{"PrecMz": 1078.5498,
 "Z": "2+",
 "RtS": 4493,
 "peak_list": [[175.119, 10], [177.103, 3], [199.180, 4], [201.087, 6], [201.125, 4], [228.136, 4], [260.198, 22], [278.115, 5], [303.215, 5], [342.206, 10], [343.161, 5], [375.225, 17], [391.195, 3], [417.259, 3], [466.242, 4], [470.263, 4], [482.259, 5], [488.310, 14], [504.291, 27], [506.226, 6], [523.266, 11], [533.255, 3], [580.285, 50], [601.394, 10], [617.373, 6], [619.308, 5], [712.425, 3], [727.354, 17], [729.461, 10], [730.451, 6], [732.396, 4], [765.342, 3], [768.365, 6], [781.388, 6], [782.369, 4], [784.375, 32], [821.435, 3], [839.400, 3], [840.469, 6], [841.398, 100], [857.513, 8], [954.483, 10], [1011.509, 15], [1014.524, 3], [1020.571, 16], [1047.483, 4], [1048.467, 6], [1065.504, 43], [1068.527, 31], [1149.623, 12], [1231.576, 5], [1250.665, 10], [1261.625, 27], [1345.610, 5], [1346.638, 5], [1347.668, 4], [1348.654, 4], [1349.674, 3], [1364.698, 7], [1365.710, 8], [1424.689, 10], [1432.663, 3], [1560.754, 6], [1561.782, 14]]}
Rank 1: IIDINYYPVPEAC[+47.9847]LSNKR
Assignment confidence: 0.90
Other contenders: none close
Modifications: trioxidation on C13 | Molecular formula: C95H150N24O31S | Intensity explained: 25% | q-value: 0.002 | Source protein: Ribonucleoside-diphosphate reductase large subunit (RRM1, P23921) | Precursor neutral mass: 2155.085 Da | Order not shown by the fragments: I1-D3, I4-Y6, P8-V9, P10-E11
Annotation: 175.119 y1, 303.215 y2, 417.259 y3, 504.291 y4, 617.373 y5, 768.365 y6, 839.400 y7, 1065.504 y9, 533.255 y9++, 1261.625 y11, 1424.689 y12, 342.206 b3, 732.396 b6, 1047.483 y9-H2O, 1048.467 y9-NH3, 199.180 a2, 343.161 DIN internal, 506.226 DINY internal

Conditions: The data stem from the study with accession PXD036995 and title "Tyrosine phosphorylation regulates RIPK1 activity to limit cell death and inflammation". The sample comes from Homo sapiens. Conditions of this sample: strain: HEK293T; material: cells; genotype: overexpression of Flag-tagged human RIPK1; treatment: anti-Flag pull-down of Flag-RIPK1; extract: anti-Flag immunoprecipitate, in-gel tryptic digest. The protease here was trypsin. Mass spectrometer Orbitrap Fusion, fragmentation HCD.